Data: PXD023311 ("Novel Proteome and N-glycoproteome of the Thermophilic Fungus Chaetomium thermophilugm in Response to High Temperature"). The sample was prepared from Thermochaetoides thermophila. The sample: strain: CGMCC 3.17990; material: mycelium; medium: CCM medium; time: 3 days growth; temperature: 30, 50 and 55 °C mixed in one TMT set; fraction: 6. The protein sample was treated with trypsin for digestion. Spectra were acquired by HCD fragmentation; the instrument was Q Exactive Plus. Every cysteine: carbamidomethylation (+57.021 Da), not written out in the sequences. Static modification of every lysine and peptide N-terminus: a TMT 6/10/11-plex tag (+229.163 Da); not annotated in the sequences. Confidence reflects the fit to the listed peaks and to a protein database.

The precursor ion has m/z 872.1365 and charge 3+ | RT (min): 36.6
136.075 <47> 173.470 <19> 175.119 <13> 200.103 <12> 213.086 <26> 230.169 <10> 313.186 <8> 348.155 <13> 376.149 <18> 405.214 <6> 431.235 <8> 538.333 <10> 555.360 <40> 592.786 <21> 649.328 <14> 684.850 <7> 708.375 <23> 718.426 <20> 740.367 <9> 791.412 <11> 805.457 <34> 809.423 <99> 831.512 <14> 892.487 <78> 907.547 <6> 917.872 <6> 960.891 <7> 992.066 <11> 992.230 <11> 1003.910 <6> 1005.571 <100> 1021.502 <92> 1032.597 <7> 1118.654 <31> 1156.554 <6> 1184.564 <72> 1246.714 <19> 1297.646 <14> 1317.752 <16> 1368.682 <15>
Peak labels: Y immonium = 136.075; y1 = 175.119; int AQ = 200.103; int PD = 213.086; whole tag = 230.169; int IAQ = 313.186; int SYP = 348.155; int PDY = 376.149; y5-NH3 = 538.333; y5 = 555.360; b4 = 708.375; y6 = 718.426; b5-H2O = 791.412; y7 = 805.457; b5 = 809.423; y8 = 892.487; y9 = 1005.571; b7 = 1021.502; y10 = 1118.654; b8 = 1184.564; y11 = 1246.714; b9 = 1297.646; y12 = 1317.752; b10 = 1368.682
Sequences that fit: {"TETFTPDYIAQIISSYPGLIR": "99%"}
Mods: only the fixed ones; Formula: C118[13C]4H189N26[15N]O36; Calculated mass: 2613.3893 Da; Share of listed intensity explained: 84%; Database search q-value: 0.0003; Observed mass: 2613.388 Da; Order not fixed by the main ion series: T1-F4, P6-D7, P17-I20